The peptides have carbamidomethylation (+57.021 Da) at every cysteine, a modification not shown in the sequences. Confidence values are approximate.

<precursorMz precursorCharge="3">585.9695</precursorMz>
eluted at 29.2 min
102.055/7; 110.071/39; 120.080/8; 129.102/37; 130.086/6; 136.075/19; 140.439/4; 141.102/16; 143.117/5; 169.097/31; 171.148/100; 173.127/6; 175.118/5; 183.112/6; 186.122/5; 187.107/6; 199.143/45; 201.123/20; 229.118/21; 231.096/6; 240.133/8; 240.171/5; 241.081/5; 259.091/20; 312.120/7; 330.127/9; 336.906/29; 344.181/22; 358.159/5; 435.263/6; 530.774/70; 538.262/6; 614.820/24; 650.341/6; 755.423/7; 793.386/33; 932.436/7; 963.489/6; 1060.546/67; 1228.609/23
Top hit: VVEEAPAPGITEEMRK - very likely
Modified residues: none | Chemical formula: C75H126N20O26S | Theoretical neutral mass: 1754.8873 Da | Precursor mass error: -0.3 ppm | Cleavages seen: 6 of 15 | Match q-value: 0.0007 | Source protein: Biotin carboxylase (VC_0295, Q9KV62) | Species: Vibrio cholerae | Neutral mass: 1754.887 Da | Residues whose order the peaks leave open: P6-A7, G9-I10, T11-K16
Peak annotations: 793.386 = y6+ | 963.489 = y8+ | 1060.546 = y9+ | 530.774 = y9++ | 614.820 = y11++ | 650.341 = y12++ | 199.143 = b2+ | 129.102 = y1-H2O+ | 130.086 = y1-NH3+ | 171.148 = a2+ | 141.102 = int. AP-CO | 169.097 = int. AP | 201.123 = int. VE-CO | 229.118 = int. VE | 231.096 = int. TE | 240.133 = int. APA | 241.081 = int. EE-H2O | 259.091 = int. EE | 312.120 = int. EEA-H2O | 330.127 = int. EEA | 344.181 = int. ITE | 358.159 = int. VEE | 102.055 = immonium E

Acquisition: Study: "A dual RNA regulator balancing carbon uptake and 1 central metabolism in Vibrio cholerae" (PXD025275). Species sampled: Vibrio cholerae O1 biovar El Tor str. N16961. The sample: material: cell lysate immunoprecipitate; genotype: wild type with empty vector control; treatment: anti-FLAG pull-down; medium: LB; time: mid-log phase. The enzyme used for digestion was trypsin. Tandem mass spectra were obtained on Q Exactive Plus by means of HCD fragmentation.